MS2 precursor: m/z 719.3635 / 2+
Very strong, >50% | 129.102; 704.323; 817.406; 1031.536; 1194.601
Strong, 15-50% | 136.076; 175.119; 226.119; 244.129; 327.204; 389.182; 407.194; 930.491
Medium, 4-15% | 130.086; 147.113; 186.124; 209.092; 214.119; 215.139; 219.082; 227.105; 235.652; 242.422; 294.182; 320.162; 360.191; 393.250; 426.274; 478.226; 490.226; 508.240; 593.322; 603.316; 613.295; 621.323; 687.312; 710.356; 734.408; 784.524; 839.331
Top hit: DKYTILPESTDR, probability 99%
Modified residues: none | Calculated monoisotopic mass: 1436.7147 Da | Mass error: -1.6 ppm | Explained intensity: 71% | Backbone bonds with an ion: 7 of 11 | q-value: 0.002 | Measured neutral mass: 1436.712 Da | Order taken from the database: D1-K2, P7-E8, S9-D11
Assigned peaks: y6 at 704.323; y9 at 1031.536; y7 at 817.406; y10 at 1194.601; y8 at 930.491; b2-H2O at 226.119; y1 at 175.119; imm Y at 136.076; b2 at 244.129; b3 at 407.194; b3-H2O at 389.182; b5-H2O at 603.316; y4 at 478.226; b4 at 508.240; internal TI at 215.139; b2-NH3 at 227.105; b4-H2O at 490.226; precursor-H2O++ at 710.356; b6 at 734.408; b5 at 621.323

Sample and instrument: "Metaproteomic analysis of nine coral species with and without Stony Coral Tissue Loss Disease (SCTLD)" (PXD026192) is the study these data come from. Coral skeleton with tissue was lysed in 5% SDS by brushing and tip sonication, then reduced (DTT), alkylated (CAA) and trypsin-digested on micro S-traps; label-free bottom-up LC-MS/MS on an Orbitrap Fusion Lumos. Sample details: organism: Pseudodiploria clivosa; material: coral nubbin (tissue with skeleton). Digestion enzyme: trypsin. Instrument: Orbitrap Fusion Lumos.